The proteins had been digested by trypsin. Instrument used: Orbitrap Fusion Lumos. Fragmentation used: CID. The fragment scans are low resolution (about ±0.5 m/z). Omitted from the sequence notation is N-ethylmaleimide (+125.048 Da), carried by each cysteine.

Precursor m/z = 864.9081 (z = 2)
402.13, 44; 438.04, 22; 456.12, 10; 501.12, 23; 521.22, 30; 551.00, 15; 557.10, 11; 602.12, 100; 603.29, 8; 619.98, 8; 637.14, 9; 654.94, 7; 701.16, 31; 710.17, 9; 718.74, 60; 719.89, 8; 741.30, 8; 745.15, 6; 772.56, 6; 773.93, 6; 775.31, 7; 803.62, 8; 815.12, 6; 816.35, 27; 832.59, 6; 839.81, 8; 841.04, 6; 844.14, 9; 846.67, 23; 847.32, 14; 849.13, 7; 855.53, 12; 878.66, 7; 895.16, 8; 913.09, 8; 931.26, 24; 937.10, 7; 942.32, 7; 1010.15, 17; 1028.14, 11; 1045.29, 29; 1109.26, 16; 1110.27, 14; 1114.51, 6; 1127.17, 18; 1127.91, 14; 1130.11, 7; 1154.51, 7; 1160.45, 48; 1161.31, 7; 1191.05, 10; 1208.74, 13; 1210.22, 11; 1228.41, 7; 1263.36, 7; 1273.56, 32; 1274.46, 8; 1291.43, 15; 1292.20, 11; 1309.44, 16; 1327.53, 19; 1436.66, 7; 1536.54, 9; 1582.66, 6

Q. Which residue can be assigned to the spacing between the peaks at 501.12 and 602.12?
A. Gap: 101.00 | Match: threonine (T) | Residue mass: 101.05

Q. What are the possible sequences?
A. EYYLDNDDVTVNIR
Confidence: 0.99

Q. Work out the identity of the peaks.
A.
y5	602.12
y12++	718.74
y10	1160.45
y3	402.13
y11	1273.56
y6	701.16
y9	1045.29
y7	816.35
y8	931.26
y4	501.12
b3-H2O	438.04
b11	1327.53
b9	1127.17
b8-H2O	1010.15
b9-H2O	1109.26
b11-H2O	1309.44
b4-H2O	551.00
prec-H2O++	855.53
b8	1028.14
b10-H2O	1210.22
b3	456.12
b13-H2O	1536.54
y11++	637.14
y5 iso1	603.29
b7-H2O	895.16
b7	913.09
y11 iso1	1274.46
y12	1436.66
y10 iso1	1161.31
b10	1228.41
y13-NH3	1582.66